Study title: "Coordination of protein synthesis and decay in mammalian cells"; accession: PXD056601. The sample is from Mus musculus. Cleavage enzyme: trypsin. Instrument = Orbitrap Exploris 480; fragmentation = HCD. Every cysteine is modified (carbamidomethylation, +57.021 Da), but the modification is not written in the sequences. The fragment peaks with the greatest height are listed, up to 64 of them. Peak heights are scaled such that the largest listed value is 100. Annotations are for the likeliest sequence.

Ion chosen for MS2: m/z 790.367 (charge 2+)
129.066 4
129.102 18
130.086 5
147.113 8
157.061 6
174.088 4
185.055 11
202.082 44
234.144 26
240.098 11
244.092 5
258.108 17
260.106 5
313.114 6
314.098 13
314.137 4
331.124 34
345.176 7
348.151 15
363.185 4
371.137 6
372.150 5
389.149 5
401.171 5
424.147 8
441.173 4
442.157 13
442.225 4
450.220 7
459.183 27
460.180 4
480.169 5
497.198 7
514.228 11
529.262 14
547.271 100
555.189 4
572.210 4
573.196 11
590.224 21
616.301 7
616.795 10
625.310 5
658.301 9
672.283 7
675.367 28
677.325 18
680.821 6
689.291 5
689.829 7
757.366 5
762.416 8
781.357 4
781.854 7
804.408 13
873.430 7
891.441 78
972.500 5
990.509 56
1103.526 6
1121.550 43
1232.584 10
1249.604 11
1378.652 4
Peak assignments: 147.11 (y1), 234.14 (y2), 363.19 (y3), 450.22 (y4), 547.27 (y5), 675.37 (y6), 804.41 (y7), 891.44 (y8), 990.51 (y9), 1121.55 (y10), 1249.60 (y11), 625.31 (y11(2+)), 1378.65 (y12), 689.83 (y12(2+)), 202.08 (b2), 331.12 (b3), 459.18 (b4), 590.22 (b5), 689.29 (b6), 129.10 (y1-H2O), 130.09 (y1-NH3), 345.18 (y3-H2O), 529.26 (y5-H2O), 873.43 (y8-H2O), 972.50 (y9-H2O), 1232.58 (y11-NH3), 616.30 (y11-H2O(2+)), 616.80 (y11-NH3(2+)), 680.82 (y12-H2O(2+)), 185.06 (b2-NH3), 313.11 (b3-H2O), 314.10 (b3-NH3), 441.17 (b4-H2O), 442.16 (b4-NH3), 572.21 (b5-H2O), 573.20 (b5-NH3), 174.09 (a2), 781.36 (precursor-H2O(2+)), 781.85 (precursor-NH3(2+)), 240.10 (internal-EQ-H2O), 244.09 (internal-NE), 258.11 (internal-EQ), 260.11 (internal-QM), 371.14 (internal-EQM-H2O), 372.15 (internal-NEQ), 389.15 (internal-EQM)
Proposed sequence: SNEQMVSEKPSESK
Match confidence: firm
Mods: none
Chemical formula: C63H106N18O27S
Bonds covered: 12 of 13
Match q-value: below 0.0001
Source protein: Calpastatin (Cast, P51125)
Measured neutral mass: 1578.719 Da
Order taken from the database: S1-N2